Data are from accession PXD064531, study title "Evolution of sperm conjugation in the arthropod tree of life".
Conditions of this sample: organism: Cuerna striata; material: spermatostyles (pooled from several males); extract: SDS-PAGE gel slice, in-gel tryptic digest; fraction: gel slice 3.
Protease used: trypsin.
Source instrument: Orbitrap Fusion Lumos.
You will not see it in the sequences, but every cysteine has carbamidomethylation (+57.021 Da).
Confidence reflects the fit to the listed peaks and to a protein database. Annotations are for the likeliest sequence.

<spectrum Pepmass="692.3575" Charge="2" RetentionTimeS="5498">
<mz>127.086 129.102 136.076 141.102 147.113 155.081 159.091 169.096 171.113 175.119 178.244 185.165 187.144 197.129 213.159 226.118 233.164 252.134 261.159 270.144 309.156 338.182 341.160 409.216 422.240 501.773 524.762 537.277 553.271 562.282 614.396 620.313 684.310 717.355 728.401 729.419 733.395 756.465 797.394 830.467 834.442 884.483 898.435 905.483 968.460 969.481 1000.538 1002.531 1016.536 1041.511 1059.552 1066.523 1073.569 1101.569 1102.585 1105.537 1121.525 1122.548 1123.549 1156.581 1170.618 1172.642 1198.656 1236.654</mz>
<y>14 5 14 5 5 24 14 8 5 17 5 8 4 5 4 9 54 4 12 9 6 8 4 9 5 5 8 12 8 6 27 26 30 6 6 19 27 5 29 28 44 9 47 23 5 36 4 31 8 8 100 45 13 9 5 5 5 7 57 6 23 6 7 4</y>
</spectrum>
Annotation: imm. Y at 136.076, y(1) at 175.119, internal GPA at 226.118, a(2) at 233.164, internal PAT-18 at 252.134, b(2) at 261.159, internal PAT at 270.144, y(2) at 338.182, y(3) at 409.216, y(9)-18^2+ at 524.762, y(4) at 537.277, y(10)-18^2+ at 553.271, y(10)^2+ at 562.282, y(5)-64 at 620.313, y(5) at 684.310, y(6)-64 at 733.395, y(6) at 797.394, y(7)-64 at 834.442, y(7) at 898.435, y(8)-64 at 905.483, y(8) at 969.481, y(9)-64 at 1002.531, y(10)-64 at 1059.552, y(9) at 1066.523, y(10)-18 at 1105.537, y(10) at 1123.549, y(11)-64 at 1172.642, y(11) at 1236.654
Ranked matches: {"FLGPATLM[Oxidation]QAYR": "very high"}
Calculated monoisotopic mass: 1382.7017 Da
Mass error: -0.9 ppm
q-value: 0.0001
Precursor neutral mass: 1382.700 Da
Order not fixed by the main ion series: none